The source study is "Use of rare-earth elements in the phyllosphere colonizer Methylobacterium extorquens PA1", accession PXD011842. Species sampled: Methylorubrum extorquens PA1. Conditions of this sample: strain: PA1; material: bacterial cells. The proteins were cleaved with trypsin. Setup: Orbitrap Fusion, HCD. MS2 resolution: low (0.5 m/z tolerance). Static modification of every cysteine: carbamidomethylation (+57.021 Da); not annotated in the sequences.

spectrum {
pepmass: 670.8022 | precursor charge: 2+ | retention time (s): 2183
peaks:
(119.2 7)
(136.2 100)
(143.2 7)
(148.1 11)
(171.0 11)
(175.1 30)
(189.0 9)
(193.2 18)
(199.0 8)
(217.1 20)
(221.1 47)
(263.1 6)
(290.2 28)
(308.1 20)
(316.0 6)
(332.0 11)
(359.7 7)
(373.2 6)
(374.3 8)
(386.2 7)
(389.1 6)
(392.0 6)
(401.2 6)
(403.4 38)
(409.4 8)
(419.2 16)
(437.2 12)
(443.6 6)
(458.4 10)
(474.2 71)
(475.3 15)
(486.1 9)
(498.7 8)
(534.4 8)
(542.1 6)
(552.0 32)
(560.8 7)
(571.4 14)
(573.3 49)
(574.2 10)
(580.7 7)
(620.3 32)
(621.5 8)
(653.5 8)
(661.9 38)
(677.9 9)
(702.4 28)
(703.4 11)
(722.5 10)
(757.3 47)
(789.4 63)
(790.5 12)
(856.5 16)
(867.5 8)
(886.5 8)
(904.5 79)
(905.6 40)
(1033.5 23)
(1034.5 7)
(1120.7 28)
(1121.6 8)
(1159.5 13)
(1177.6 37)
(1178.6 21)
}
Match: YGSEDSEVALDR (confident)
Calculated mass: 1339.5892 Da
Mass error: +0.5 ppm
Matched intensity: 63%
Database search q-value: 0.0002
Protein's organism: Methylorubrum extorquens
Observed mass: 1339.590 Da
Fragment ions: 904.5: y8, 474.2: y4, 789.4: y7, 573.3: y5, 221.1: b2, 905.6: y8+i, 403.4: y3, 661.9: prec-H2O²⁺, 1177.6: y11, 175.1: y1, 702.4: y6, 1120.7: y10, 290.2: y2 or b3-H2O, 1033.5: y9, 1178.6: y11+i, 308.1: b3, 193.2: a2, 419.2: b4-H2O, 475.3: y4+i, 1159.5: y11-H2O, 437.2: b4, 790.5: y7+i, 703.4: y6+i, 574.2: y5+i, 886.5: y8-H2O, 534.4: b5-H2O, 1121.6: y10+i, 867.5: b8, 560.8: y10²⁺, 1034.5: y9+i